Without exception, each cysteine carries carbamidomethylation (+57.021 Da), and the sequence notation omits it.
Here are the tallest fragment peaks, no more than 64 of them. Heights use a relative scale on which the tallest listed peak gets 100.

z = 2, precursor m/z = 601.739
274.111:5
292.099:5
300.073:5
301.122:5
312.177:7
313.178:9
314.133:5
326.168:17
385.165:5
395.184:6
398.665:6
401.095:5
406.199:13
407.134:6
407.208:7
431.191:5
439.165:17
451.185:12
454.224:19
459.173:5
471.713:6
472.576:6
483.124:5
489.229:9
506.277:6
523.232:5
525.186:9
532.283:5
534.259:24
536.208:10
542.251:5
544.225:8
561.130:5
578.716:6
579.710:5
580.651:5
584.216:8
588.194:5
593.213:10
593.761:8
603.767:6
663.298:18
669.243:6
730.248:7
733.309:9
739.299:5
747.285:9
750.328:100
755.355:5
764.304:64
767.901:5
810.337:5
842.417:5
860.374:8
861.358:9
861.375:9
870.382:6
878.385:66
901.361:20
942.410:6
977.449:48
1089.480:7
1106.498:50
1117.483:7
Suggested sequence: DWHYCEHR
Est. probability: 95%
Other contenders: nothing close
PTMs: only the fixed ones | Calculated monoisotopic mass: 1201.4723 Da | Explained intensity: 21% | Bonds covered: 5 of 7 | Stretches of unproven order: C5-E6, H7-R8
What each peak is:
y2	312.177
y4(2+)	301.122
y5	764.304
y6	901.361
y6(2+)	451.185
y7(2+)	544.225
b3	439.165
y5-NH3	747.285
b4-H2O	584.216
a2	274.111
precursor-NH3(2+)	593.213

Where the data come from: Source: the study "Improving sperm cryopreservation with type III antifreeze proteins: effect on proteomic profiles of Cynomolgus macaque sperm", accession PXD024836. Proteins were cut into peptides with trypsin. Mass spectrometer used: timsTOF Pro.